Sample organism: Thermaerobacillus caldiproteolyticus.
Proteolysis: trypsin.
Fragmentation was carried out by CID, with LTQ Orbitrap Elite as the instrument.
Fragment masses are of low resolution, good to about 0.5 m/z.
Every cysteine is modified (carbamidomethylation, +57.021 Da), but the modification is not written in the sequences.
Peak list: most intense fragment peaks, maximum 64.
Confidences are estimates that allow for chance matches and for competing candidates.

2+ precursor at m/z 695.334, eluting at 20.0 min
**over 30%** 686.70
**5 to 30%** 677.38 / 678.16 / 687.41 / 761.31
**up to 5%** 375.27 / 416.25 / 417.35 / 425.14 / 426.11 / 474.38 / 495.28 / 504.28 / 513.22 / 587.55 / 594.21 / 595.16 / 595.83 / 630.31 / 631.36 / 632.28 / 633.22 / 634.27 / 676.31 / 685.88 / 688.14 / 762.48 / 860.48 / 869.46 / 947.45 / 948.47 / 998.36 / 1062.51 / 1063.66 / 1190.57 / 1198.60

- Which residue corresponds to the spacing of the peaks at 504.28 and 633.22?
  For a gap of 128.94, the match is glutamate (E), with residue mass 129.04.

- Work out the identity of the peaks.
  y3 375.27
y4 504.28
y5 633.22
y6 761.31
y8 947.45
y8^2+ 474.38
y9 1062.51
y10^2+ 595.83
b4-H2O 425.14
b5-NH3 513.22
parent-H2O^2+ 686.70
y5 iso1 634.27
y6 iso1 762.48
y8 iso1 948.47
y9 iso1 1063.66

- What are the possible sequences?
  QAQDSVKEEAER (0.99)

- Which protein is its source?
  Small ribosomal subunit protein uS2 (rpsB, A0A7V9Z4N3), residues 75 to 86.

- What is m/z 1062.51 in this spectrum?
  Peak m/z 1062.51 -> y9: the last 9 residues (DSVKEEAER), charge 1+.

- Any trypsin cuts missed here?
  The peptide has 1, after K7.